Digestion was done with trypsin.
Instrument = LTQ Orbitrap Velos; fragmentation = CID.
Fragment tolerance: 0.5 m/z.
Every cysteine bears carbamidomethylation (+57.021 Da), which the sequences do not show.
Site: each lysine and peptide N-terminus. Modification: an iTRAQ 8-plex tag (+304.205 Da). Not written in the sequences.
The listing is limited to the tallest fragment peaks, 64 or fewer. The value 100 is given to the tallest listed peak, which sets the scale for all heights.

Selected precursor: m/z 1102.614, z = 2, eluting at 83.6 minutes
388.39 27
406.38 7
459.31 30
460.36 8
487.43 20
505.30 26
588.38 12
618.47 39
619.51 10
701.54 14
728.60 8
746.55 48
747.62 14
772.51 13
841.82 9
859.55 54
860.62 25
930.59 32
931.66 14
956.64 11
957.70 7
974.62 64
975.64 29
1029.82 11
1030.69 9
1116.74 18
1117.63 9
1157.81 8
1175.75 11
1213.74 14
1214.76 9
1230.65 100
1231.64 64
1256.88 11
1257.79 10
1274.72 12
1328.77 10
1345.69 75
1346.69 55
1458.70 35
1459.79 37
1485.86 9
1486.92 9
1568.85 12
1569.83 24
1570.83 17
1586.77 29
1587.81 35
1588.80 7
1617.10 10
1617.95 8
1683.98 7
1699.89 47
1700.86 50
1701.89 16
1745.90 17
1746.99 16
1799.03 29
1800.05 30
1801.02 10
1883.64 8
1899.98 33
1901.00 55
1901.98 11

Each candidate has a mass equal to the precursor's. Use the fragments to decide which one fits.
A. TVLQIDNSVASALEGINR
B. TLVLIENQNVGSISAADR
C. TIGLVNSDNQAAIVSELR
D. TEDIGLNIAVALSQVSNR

A, sequence TVLQIDNSVASALEGINR. Matched ions (b and y): 23 for A, 7 for B, 4 for C and 5 for D.

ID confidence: 0.99
Assignments:
406.38  b1
459.31  y4
460.36  y4 isotope
487.43  b2-H2O
505.30  b2
588.38  y5
618.47  b3
619.51  b3 isotope
701.54  y6
728.60  b4-H2O
746.55  b4
747.62  b4 isotope
772.51  y7
859.55  b5 or y8
930.59  y9
931.66  y9 isotope
956.64  b6-H2O
974.62  b6
975.64  b6 isotope
1116.74  y11
1117.63  y11 isotope
1157.81  b8-H2O
1175.75  b8
1230.65  y12
1231.64  y12 isotope
1274.72  b9
1328.77  b10-NH3
1345.69  y13
1346.69  y13 isotope
1458.70  y14
1459.79  y14 isotope
1485.86  b12-H2O
1568.85  y15-H2O
1569.83  y15-NH3
1570.83  y15-NH3 isotope
1586.77  y15
1587.81  y15 isotope
1699.89  y16
1700.86  y16 isotope
1745.90  b14
1746.99  b14 isotope
1799.03  y17
1800.05  y17 isotope